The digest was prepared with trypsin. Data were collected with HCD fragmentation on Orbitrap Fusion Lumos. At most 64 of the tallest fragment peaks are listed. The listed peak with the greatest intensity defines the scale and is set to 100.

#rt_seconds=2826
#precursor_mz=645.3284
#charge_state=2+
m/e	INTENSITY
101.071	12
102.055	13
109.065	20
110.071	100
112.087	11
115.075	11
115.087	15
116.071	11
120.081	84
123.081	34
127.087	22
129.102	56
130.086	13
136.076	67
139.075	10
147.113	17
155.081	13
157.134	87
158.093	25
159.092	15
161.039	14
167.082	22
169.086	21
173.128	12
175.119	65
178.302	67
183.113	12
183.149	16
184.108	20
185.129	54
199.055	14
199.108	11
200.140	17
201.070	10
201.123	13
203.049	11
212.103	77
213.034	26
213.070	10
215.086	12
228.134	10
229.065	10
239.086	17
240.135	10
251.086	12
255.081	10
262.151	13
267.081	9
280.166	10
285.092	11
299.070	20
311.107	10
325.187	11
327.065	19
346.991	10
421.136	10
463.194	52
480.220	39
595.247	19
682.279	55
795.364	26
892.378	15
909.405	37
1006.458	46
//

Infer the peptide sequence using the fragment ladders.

The precursor is at m/z 645.3284, its charge is 2+, and its neutral mass is 1288.642 Da.

For the y series, read from the C-terminus and start from water plus a proton (19.018):
y1 175.119: +156.101 = R
y2 262.151: +87.032 = S
y ion 480.220: +218.069 = possibly A + M(+15.99), or M + S (order not shown)
y ion 595.247: +115.027 = D
y ion 682.279: +87.032 = S
y ion 795.364: +113.085 = L/I
y ion 909.405: +114.041 = N
y ion 1006.458: +97.053 = P
How far from the last y ion to MH+? 283.19 = an open gap

Together the steps give [283.19 Da]PNLSD[218.069 Da]SR, with each open stretch written as its mass. L stands for leucine or isoleucine, which have the same mass.

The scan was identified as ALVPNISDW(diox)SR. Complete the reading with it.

ALV weighs 283.190, for the gap of 283.19.
W(diox) weighs 218.069, for the gap of 218.069.
Calculated mass 1288.641 Da; observed 1288.642 Da.

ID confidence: good, 90%
Identified fragments: {"112.09": "imm R-NH3", "157.13": "a2", "158.09": "y1-NH3", "159.09": "imm W", "175.12": "y1", "185.13": "b2", "262.15": "y2", "325.19": "PNI internal", "421.14": "SDW(diox) internal", "463.19": "y3-NH3", "480.22": "y3", "595.25": "y4", "682.28": "y5", "795.36": "y6", "892.38": "y7-NH3", "909.41": "y7", "1006.46": "y8"}